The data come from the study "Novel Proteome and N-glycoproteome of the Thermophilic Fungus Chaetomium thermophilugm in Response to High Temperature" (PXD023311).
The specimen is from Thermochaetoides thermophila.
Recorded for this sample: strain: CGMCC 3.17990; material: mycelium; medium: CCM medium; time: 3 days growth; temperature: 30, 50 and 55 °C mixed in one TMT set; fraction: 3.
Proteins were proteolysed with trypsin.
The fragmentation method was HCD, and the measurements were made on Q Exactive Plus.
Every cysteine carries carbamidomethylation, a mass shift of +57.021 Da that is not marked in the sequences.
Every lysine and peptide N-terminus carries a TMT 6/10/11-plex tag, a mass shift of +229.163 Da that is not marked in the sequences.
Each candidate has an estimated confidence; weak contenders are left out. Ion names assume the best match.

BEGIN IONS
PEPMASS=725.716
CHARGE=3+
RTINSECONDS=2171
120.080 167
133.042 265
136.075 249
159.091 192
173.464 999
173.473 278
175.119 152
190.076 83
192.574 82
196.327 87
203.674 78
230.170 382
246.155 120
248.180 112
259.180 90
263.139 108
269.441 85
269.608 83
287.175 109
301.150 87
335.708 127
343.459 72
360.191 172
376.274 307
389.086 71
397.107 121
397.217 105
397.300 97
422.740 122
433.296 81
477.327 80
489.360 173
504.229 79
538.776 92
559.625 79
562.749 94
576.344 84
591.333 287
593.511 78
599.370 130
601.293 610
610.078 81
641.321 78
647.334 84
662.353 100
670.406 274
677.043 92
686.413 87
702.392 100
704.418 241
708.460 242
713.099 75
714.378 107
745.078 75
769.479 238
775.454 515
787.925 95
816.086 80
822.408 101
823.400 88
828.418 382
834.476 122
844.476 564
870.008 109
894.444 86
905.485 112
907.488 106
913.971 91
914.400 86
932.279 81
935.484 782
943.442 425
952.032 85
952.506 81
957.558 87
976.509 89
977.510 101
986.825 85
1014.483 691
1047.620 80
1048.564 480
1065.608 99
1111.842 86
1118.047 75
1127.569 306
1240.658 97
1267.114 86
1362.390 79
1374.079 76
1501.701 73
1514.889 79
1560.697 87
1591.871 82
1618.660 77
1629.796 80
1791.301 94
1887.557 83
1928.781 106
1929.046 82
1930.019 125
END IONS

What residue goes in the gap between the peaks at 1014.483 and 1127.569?
The match is leucine or isoleucine (L/I): gap 113.086, residue mass 113.084.

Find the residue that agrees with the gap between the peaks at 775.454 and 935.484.
The gap amounts to 160.030; the matching residue is cysteine (C) with carbamidomethylation at residue mass 160.031.

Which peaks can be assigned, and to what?
| m/z | ion |
|---|---|
| 175.12 | y_1+ +R |
| 246.16 | y_2+ +A |
| 601.29 | y_5+ +PEE |
| 301.15 | y_5++ |
| 714.38 | y_6+ +L |
| 828.42 | y_7+ +N |
| 943.44 | y_8+ +D |
| 1014.48 | y_9+ +A |
| 1127.57 | y_10+ +L |
| 1240.66 | y_11+ +L |
| 591.33 | b_3+ +VFD |
| 704.42 | b_4+ +L |
| 775.45 | b_5+ +A |
| 935.48 | b_6+ +C |
| 1048.56 | b_7+ +L |
| 686.41 | b_4-H2O+ |
| 907.49 | a_6+ |
| 120.08 | imm F |
| 133.04 | imm C(cam) |
| 230.17 | cleaved tag |

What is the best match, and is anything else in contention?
{"VFDLACLLADNLPEEAR": 0.99}

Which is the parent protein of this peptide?
Mediator of RNA polymerase II transcription subunit 12 (CTHT_0013970, G0S1K9, Chaetomium thermophilum), residues 1663 to 1679.